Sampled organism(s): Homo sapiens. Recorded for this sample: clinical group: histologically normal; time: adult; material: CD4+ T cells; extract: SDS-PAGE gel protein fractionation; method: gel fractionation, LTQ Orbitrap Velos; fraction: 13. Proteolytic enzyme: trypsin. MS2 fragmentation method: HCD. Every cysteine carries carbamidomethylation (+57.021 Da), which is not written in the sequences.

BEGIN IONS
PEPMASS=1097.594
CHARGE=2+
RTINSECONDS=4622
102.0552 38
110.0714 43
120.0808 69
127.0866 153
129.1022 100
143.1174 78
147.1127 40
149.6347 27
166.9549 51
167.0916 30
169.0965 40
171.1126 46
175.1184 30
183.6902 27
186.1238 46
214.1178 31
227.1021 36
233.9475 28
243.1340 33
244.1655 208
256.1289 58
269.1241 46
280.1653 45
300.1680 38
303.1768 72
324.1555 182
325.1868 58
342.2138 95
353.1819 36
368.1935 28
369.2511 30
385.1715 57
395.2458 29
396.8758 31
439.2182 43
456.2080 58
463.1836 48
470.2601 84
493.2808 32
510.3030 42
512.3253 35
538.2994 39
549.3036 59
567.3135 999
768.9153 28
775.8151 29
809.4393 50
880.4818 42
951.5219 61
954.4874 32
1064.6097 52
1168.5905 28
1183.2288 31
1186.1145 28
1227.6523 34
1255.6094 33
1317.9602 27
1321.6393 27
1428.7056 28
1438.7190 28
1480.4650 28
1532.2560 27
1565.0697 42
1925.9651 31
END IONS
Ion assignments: y1 = 147.11; y2 = 244.17; y4 = 470.26; y5 = 567.31; y7 = 809.44; y8 = 880.48; y9 = 951.52; b2 = 214.12; b3 = 342.21; y1-H2O = 129.10; y5-H2O = 549.30; b3-NH3 = 325.19; b5-NH3 = 538.30; a2 = 186.12; internal-EP = 227.10; internal-LE = 243.13; internal-EPP = 324.16; internal-AILA = 369.25; internal-FDEA = 463.18; E immonium = 102.06; F immonium = 120.08
Proposed peptides:
1) [Carbamyl]-GLKNVFDEAILAALEPPEPK 0.99
Modified residues: carbamylation on the N-terminus; Formula: C100H160N24O31; Bond coverage: 9 of 19; Protein: Cell division control protein 42 homolog (CDC42, P60953); Protein positions: 164-183; Observed mass: 2193.173 Da; Residues the ladder does not order: G1-L2, N4-L11, L14-E15, P17-E18